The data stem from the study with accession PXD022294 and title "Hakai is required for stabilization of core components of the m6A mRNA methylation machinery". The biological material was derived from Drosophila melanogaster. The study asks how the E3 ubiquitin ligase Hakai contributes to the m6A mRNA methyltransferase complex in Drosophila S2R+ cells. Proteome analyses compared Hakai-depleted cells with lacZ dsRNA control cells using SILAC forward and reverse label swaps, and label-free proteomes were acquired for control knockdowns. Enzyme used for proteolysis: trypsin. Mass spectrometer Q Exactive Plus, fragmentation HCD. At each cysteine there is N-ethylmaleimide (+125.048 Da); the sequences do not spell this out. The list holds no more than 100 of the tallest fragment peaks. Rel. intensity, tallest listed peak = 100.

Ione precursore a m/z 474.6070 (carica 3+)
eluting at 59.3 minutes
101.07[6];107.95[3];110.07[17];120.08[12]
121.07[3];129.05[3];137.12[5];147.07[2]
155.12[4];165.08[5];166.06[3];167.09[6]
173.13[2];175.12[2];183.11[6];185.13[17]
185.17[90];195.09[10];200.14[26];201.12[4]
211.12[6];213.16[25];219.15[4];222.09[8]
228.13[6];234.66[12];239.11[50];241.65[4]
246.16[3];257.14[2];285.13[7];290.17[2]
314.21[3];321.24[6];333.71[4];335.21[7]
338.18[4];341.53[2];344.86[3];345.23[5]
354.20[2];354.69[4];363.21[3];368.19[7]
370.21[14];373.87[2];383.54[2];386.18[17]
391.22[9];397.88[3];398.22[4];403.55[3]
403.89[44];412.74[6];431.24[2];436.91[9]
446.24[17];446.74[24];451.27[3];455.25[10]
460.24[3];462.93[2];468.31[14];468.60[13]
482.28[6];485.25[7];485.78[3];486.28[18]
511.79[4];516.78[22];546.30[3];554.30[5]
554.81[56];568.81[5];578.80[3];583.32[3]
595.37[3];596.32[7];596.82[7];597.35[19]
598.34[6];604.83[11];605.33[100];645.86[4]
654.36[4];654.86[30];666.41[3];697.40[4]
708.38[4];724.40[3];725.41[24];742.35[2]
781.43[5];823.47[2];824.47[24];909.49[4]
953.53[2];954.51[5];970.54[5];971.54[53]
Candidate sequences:
1. LVTHFVQEFK(+8)R(+10): 0.99
Mass error: +3.2 ppm
Share of listed intensity explained: 75%
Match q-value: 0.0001
From protein: Heat shock 70 kDa protein cognate 4 (Hsc70-4, P11147)
Protein positions: 237-247
Species: Drosophila melanogaster
Neutral mass: 1420.799 Da
Interpreted peaks:
101.07 immonium Q
110.07 immonium H
120.08 immonium F
173.13 internal VT-CO
183.11 internal VT-H2O
185.13 y1
185.17 a2
200.14 internal VQ-CO
201.12 internal VT
211.12 internal TH-CO
213.16 b2
228.13 internal VQ
234.66 y3^2+
239.11 internal TH
257.14 internal HF-CO
285.13 internal HF
290.17 y4-H2O^2+
314.21 b3
321.24 y2
338.18 internal VTH
354.20 y5-H2O^2+
354.69 y5-NH3^2+
363.21 y5^2+
370.21 y8^3+
386.18 internal THF
403.89 y9^3+
412.74 y6^2+
436.91 y10^3+
451.27 b4
468.31 y3
468.60 precursor-H2O^3+
485.25 internal VTHF
486.28 y7^2+
546.30 y8-NH3^2+
554.81 y8^2+
596.32 y9-H2O^2+
596.82 y9-NH3^2+
597.35 y4
598.34 b5
605.33 y9^2+
645.86 y10-H2O^2+
654.86 y10^2+
697.40 b6
708.38 y5-NH3
725.41 y5
824.47 y6
953.53 y7-H2O
954.51 b8
971.54 y7